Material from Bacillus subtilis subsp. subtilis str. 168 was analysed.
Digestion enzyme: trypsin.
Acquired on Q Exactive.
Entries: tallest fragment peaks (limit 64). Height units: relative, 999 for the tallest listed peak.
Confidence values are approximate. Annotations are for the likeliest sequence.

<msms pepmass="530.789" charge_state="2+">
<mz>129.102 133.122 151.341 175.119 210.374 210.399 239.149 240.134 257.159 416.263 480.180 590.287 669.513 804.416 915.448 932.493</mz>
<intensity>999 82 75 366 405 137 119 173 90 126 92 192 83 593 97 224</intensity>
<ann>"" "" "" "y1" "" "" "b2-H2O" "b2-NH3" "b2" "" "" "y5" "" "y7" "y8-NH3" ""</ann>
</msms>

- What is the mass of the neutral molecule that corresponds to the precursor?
  That works out to 1059.563 Da: (m/z − 1.00728) × 2.

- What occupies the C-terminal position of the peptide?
  The residue is arginine (R).

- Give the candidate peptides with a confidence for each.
  #1 KQTLTNAER | 0.99

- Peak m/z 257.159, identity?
  Ion: b2. m/z: 257.159. Corresponds to the first 2 residues (KQ), charge 1+.

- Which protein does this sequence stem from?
  DNA mismatch repair protein MutS (mutS, P49849), residues 480 to 488.